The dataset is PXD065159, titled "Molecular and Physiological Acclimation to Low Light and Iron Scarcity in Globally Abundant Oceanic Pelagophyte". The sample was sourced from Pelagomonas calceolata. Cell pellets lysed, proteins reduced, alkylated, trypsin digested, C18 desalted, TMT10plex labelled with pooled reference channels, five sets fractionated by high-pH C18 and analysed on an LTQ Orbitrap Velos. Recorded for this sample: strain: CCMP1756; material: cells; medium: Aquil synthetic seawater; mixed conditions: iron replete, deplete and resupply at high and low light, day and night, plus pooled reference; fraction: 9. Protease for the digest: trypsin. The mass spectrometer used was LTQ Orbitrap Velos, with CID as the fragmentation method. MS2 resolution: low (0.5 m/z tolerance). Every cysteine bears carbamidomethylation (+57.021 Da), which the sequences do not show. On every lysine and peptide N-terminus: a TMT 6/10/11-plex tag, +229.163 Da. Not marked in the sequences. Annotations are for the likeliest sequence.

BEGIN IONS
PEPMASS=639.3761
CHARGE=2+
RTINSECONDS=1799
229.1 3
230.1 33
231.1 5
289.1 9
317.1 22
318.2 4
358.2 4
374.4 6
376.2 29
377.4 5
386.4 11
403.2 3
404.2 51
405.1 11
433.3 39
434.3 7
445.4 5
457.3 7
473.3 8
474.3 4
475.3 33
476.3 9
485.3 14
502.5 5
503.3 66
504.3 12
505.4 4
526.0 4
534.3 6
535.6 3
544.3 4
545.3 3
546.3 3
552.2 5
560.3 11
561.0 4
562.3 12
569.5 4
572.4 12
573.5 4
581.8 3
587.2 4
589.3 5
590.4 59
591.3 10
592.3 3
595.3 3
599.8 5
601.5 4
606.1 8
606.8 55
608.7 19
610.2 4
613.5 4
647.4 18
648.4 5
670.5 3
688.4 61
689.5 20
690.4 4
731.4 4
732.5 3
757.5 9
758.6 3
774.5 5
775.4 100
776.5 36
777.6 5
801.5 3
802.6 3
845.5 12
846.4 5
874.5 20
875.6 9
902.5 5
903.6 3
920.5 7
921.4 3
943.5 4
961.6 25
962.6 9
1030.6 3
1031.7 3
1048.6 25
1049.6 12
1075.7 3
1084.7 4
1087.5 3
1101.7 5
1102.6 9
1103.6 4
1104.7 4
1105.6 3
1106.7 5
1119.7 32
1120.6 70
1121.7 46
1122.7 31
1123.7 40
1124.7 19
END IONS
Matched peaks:
ion	m/z
y2	433.3
y3	534.3
y5	688.4
y6	775.4
y7	874.5
y8	961.6
b1	317.1
b2	404.2
b3	503.3
b4	590.4
b5	647.4
b7	845.5
b8	902.5
y4-H2O	613.5
y5-H2O	670.5
y6-H2O	757.5
y8-H2O	943.5
b2-H2O	386.4
b3-H2O	485.3
b4-H2O	572.4
a1	289.1
a3	475.3
a4	562.3
a2 or y1	376.2
b2 M+1	405.1
y2 M+1	434.3
b3 M+1	504.3
b4-H2O M+1	573.5
b4 M+1	591.3
b5 M+1	648.4
y5 M+1	689.5
y6-H2O M+1	758.6
y6 M+1	776.5
b7 M+1	846.4
y7 M+1	875.6
b8 M+1	903.6
y8 M+1	962.6
Top candidate: SSVSGPTGK
ID confidence: 99%
Calculated mass: 1276.7393 Da | Error: -1.3 ppm | Bonds covered: 8 of 8 | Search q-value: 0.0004